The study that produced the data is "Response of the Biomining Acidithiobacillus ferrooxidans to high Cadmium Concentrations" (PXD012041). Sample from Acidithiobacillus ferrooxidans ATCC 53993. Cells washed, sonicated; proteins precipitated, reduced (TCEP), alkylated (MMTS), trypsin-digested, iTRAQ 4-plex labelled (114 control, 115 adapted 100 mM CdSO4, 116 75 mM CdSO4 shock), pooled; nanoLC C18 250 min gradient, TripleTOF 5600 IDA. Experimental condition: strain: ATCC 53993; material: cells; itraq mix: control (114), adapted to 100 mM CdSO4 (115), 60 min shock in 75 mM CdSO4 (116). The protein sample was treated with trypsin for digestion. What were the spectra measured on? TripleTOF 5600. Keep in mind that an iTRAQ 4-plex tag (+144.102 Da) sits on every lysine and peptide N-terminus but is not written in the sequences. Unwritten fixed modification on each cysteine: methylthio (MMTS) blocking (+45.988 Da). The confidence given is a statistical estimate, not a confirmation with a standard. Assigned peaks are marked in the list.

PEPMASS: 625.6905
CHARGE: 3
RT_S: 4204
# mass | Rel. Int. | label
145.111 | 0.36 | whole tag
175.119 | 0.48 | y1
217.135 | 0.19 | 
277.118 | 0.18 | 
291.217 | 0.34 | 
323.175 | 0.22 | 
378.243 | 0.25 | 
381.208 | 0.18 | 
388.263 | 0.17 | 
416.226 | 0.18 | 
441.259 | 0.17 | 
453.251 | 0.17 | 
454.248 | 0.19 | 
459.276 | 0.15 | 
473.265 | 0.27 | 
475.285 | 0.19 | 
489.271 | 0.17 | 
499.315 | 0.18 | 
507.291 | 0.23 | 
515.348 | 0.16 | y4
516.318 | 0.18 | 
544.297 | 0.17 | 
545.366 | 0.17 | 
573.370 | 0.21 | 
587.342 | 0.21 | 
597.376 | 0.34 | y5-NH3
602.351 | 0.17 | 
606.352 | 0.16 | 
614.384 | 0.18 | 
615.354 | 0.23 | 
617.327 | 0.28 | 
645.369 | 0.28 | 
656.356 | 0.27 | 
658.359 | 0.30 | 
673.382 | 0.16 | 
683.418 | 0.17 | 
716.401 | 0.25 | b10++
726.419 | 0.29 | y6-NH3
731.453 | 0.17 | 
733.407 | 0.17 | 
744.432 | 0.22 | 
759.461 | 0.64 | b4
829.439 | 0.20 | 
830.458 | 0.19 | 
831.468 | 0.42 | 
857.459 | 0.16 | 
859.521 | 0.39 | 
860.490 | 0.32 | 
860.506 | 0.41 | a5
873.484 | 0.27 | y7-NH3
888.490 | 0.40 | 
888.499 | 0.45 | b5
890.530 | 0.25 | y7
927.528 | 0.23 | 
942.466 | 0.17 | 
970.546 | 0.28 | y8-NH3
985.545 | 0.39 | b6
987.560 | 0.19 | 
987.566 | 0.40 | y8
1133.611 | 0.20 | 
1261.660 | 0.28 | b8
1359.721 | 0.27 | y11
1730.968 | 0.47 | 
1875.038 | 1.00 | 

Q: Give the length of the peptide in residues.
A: A total of 13 residues.

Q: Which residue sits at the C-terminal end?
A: Arginine, R.

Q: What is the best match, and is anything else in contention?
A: VKENEPFEVALRR [99%]

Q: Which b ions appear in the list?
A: b4, b5, b6, b8 and b10.